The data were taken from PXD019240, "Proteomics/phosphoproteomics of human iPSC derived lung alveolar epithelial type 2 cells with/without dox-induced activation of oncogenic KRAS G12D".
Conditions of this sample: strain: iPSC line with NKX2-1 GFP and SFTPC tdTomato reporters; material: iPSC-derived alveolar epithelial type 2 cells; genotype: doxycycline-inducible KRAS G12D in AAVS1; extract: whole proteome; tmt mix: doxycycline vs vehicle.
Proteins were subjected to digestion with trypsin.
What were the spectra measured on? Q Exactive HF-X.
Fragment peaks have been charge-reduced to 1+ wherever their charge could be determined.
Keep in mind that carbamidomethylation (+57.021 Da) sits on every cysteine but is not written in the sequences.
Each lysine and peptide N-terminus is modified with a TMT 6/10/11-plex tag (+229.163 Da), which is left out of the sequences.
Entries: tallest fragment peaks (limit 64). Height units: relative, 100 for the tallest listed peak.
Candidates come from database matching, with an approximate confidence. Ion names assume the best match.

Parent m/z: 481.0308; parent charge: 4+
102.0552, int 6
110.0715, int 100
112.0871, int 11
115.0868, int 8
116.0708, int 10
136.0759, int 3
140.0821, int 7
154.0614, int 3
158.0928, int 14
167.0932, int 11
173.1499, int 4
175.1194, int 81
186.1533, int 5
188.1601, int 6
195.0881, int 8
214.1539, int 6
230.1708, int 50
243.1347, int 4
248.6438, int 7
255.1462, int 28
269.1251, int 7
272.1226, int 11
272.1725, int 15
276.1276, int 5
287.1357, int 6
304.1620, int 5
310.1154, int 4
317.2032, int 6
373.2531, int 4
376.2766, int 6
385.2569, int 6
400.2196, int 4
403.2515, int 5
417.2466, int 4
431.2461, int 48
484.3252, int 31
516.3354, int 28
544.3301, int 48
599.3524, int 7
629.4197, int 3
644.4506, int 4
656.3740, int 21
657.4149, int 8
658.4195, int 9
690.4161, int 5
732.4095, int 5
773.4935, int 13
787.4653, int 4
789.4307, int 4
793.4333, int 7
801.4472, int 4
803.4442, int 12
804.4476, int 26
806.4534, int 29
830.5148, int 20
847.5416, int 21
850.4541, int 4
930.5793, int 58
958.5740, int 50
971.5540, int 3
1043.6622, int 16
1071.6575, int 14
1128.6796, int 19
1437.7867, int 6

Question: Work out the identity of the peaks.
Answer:
- y1+, 175.1194
- y2+, 272.1725
- y3+, 385.2569
- y4+, 484.3252
- y5+, 599.3524
- y6+, 656.3740
- y7+, 793.4333
- y8+, 850.4541
- b2+, 644.4506
- b3+, 773.4935
- b4+, 830.5148
- b5+, 958.5740
- b6+, 1071.6575
- b7+, 1128.6796
- b10+, 1437.7867
- y1-NH3+, 158.0928
- y2-NH3+, 255.1462
- a5+, 930.5793
- a6+, 1043.6622
- internal GH-CO, 167.0932
- internal GH, 195.0881
- internal GDV, 272.1226
- internal HGD, 310.1154
- internal KEG, 544.3301
- immonium E, 102.0552
- immonium H, 110.0715
- immonium R-NH3, 112.0871
- whole tag, 230.1708

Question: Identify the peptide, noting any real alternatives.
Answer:
  GKEGQLGHGDVLPR, probability 99%

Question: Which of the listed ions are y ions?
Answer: y1, y2, y3, y4, y5, y6, y7 and y8.